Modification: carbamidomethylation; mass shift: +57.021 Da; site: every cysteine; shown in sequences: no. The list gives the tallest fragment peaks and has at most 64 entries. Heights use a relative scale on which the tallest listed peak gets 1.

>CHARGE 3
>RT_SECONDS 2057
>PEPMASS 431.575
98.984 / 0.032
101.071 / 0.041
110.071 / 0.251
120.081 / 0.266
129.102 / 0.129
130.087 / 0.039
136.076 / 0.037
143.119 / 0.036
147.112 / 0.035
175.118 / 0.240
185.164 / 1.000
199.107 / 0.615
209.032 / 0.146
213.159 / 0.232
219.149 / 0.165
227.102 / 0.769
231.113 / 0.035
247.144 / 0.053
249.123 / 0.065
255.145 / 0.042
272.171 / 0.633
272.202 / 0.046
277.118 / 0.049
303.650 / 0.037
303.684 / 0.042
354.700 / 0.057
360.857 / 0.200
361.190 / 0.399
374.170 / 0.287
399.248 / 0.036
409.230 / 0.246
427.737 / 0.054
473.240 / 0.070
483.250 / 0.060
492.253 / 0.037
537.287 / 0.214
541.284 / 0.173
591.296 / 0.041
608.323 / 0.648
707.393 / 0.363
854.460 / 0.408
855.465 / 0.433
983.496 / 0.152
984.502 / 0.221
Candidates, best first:
#1 VLPEFVAQHPR, probability 0.99
Modified residues: none | Explained intensity: 84% | Bond coverage: 9 of 10
Peak annotations: 101.071 (imm Q), 110.071 (imm H), 120.081 (imm F), 175.118 (y1+), 185.164 (a2+), 199.107 (int PE-CO), 213.159 (b2+), 219.149 (int FV-CO), 227.102 (int PE), 247.144 (int FV), 249.123 (int EF-CO), 255.145 (y2-NH3+), 272.171 (y2+), 277.118 (int EF), 360.857 (y9+++), 374.170 (int PEF), 409.230 (y3+), 427.737 (y7++), 473.240 (int PEFV), 483.250 (y8-H2O++), 492.253 (y8++), 537.287 (y4+), 591.296 (y5-NH3+), 608.323 (y5+), 707.393 (y6+), 854.460 (y7+), 855.465 (y7+ iso1), 983.496 (y8+)

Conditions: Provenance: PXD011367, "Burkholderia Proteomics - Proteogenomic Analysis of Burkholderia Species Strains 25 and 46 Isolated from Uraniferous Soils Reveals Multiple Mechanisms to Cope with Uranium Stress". The sample derives from Burkholderia sp. H5.7(2011). Conditions of this sample: strain: SRS-46; genome: SAMN08567954; material: cells; treatment: uranyl nitrate; dose: 1000 µM uranium; time: 1 day; medium: 4 M medium with 0.04% yeast extract. Cleavage enzyme: trypsin. For these measurements the instrument was Q Exactive.